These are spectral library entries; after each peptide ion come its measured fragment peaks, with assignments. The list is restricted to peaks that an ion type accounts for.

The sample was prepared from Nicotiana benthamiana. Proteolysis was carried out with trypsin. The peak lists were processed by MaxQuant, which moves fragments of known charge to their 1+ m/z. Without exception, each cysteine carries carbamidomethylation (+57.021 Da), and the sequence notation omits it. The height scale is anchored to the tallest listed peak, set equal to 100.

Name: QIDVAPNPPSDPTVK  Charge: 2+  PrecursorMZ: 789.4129
129.102	8	y1-H2O
130.086	4	y1-NH3
147.113	10	y1
212.103	6	internal PN
214.155	18	a2
242.150	7	b2
246.181	4	y2
339.166	7	b3-H2O
340.151	7	b3-NH3
357.177	9	b3
397.173	7	internal PPSD
426.273	2	y4-H2O
428.249	6	a4
438.234	6	b4-H2O
439.218	11	b4-NH3
444.280	23	y4
456.246	10	b4
499.286	7	a5
509.273	10	b5-H2O
527.284	6	b5
608.271	7	internal PNPPSD
780.411	9	p-H2O(2+)
840.444	56	y8
954.497	3	y9
1034.523	3	y10-NH3
1051.541	100	y10
1122.578	26	y11
1336.665	6	y13
Estimated confidence: 0.99

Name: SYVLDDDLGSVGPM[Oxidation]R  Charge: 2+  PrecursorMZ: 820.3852
136.076	5	immonium Y
175.119	5	y1
185.165	9	internal VL-CO
201.123	3	internal LD-CO
213.160	8	internal VL
223.108	51	a2
229.118	3	internal LD
251.102	100	b2
328.186	6	internal VLD
344.144	2	internal LDD
346.088	2	internal DDD
350.171	53	b3
355.208	2	y3-CH4SO
412.230	16	y4-CH4SO
419.208	8	y3
443.213	2	internal VLDD
459.171	8	internal LDDD
463.254	4	b4
476.228	42	y4
511.299	4	y5-CH4SO
575.296	13	y5
598.329	4	y6-CH4SO
655.352	21	y7-CH4SO
662.328	12	y6
719.350	49	y7
768.435	9	y8-CH4SO
790.325	3	b7-H2O
808.337	4	b7
832.433	18	y8
883.465	7	y9-CH4SO
947.461	14	y9
998.489	13	y10-CH4SO
1062.487	26	y10
1113.516	36	y11-CH4SO
1159.511	3	y11-H2O
1177.514	63	y11
1226.600	31	y12-CH4SO
1272.594	4	y12-H2O
1290.599	55	y12
1325.670	7	y13-CH4SO
1389.667	12	y13
Estimated confidence: 0.99

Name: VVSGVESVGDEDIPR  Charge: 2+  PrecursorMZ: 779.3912
129.102	7	internal GV-CO
157.097	2	internal GV
171.149	56	a2
175.119	4	y1
199.144	36	b2
226.119	4	internal VSG-H2O
229.118	4	internal VE
244.129	23	internal VSG
255.146	3	y2-NH3
272.172	35	y2
286.140	2	internal GVE
286.176	7	b3
315.202	8	a4
325.187	17	b4-H2O
343.197	30	b4
373.172	14	internal SGVE
385.256	18	y3
414.271	12	a5
442.266	10	b5
500.282	5	y4
571.307	6	b6
629.325	20	y5
640.329	7	b7-H2O
658.343	5	b7
739.398	2	b8-H2O
744.350	11	y6
801.373	98	y7
900.441	33	y8
987.473	80	y9
1098.506	14	y10-H2O
1116.516	100	y10
1215.584	16	y11
1272.605	23	y12
1341.632	8	y13-H2O
1359.637	85	y13
Estimated confidence: 0.99

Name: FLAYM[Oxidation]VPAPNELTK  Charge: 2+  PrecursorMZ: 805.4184
120.081	8	immonium F
129.102	4	y1-H2O
130.086	1	y1-NH3
136.076	4	immonium Y
147.113	3	y1
185.128	2	internal LA
207.113	1	internal AY-CO
219.116	3	internal M[Oxidation]V-CO
233.165	13	a2
235.107	2	internal AY
247.110	3	internal M[Oxidation]V
248.161	2	y2
261.160	18	b2
311.106	8	internal YM[Oxidation]
332.197	14	b3
341.146	2	internal PNE
382.143	12	internal AYM[Oxidation]
410.174	4	internal YM[Oxidation]V
454.229	2	internal PNEL
467.265	3	a4
481.209	4	internal AYM[Oxidation]V
495.265	2	b4
509.236	2	internal PAPNE
578.299	5	b5-CH4SO
614.301	3	a5
622.319	4	internal PAPNEL
642.293	5	b5
677.366	6	b6-CH4SO
701.383	21	y6
713.370	3	a6
741.367	5	b6
772.419	3	y7
851.463	2	y8-H2O
852.452	1	y8-NH3
869.472	100	y8
968.541	22	y9
1051.577	4	y10-CH4SO
1115.576	12	y10
1214.642	2	y11-CH4SO
1278.641	8	y11
1285.677	3	y12-CH4SO
1349.677	8	y12
Estimated confidence: 0.99